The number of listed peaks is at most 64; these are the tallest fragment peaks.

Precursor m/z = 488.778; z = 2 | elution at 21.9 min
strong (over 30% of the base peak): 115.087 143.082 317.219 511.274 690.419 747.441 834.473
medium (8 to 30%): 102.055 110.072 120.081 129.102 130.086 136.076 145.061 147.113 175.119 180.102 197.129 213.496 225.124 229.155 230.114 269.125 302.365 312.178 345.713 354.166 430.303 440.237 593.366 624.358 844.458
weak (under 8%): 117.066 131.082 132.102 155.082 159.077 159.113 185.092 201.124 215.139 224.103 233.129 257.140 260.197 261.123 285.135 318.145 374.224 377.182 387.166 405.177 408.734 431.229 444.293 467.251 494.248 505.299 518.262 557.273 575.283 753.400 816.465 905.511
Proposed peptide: AASGPYIGLK
Assignment confidence: 0.99
Also possible: none
PTMs: none; Calculated monoisotopic mass: 975.5389 Da; Bonds covered: 9 of 9; Precursor neutral mass: 975.541 Da; Cleavage: one end was not made by the enzyme; Order not shown by the fragments: none
Matched peaks: 115.087 [a(2)], 117.066 [int SG-CO], 129.102 [y(1)-H2O], 130.086 [y(1)-NH3], 131.082 [int AS-CO], 136.076 [imm. Y], 143.082 [b(2)], 145.061 [int SG], 147.113 [y(1)], 155.082 [int GP], 159.077 [int AS], 230.114 [b(3)], 233.129 [int PY-CO], 260.197 [y(2)], 261.123 [int PY], 269.125 [b(4)-H2O], 317.219 [y(3)], 318.145 [int GPY], 345.713 [y(6) 2+], 374.224 [y(7) 2+], 405.177 [int SGPY], 408.734 [y(8)-H2O 2+], 430.303 [y(4)], 431.229 [int GPYI], 593.366 [y(5)], 690.419 [y(6)], 747.441 [y(7)], 816.465 [y(8)-H2O], 834.473 [y(8)], 905.511 [y(9)]

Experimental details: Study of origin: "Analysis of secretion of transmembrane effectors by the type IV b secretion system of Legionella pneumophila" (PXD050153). Sample: Legionella pneumophila. Peptides were produced with trypsin as the protease. Instrument: Q Exactive; fragmentation: HCD.